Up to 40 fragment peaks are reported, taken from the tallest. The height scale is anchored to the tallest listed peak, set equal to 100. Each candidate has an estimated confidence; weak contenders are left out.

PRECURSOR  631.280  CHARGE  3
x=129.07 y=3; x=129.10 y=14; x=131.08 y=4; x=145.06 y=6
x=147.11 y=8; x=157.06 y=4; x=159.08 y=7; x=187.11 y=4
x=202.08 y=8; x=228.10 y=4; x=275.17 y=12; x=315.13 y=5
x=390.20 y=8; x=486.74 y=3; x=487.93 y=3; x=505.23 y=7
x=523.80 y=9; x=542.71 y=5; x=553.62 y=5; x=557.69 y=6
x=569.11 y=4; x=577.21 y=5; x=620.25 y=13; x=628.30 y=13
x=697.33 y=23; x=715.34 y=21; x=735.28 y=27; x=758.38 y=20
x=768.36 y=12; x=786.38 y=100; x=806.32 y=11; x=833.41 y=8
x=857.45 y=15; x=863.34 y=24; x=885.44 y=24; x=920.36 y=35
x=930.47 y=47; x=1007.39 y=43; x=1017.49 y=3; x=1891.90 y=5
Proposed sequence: RQVEDSAVSGGADDDDGAK (99%)
PTMs: none; Molecular formula: C73H118N24O35; Intensity explained: 81%; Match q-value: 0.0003; From protein: Intraflagellar transport protein IFT88, putative (Tb11.55.0006, Q386Y0); Precursor neutral mass: 1890.818 Da
What each peak is: 147.11 = y1; 275.17 = y3; 390.20 = y4; 505.23 = y5; 620.25 = y6; 735.28 = y7; 806.32 = y8; 863.34 = y9; 920.36 = y10; 1007.39 = y11; 628.30 = b5; 715.34 = b6; 786.38 = b7; 885.44 = b8; 486.74 = b9^2; 129.10 = y1-H2O; 697.33 = b6-H2O; 768.36 = b7-H2O; 758.38 = a7; 857.45 = a8; 129.07 = int GA; 131.08 = int SA-CO; 145.06 = int SG; 159.08 = int SA; 187.11 = int VS; 202.08 = int SGG

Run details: The sample under study is from Trypanosoma brucei. The digesting enzyme was trypsin. Instrument for these spectra: Q Exactive. Note that fragments of known charge are reported as if singly charged.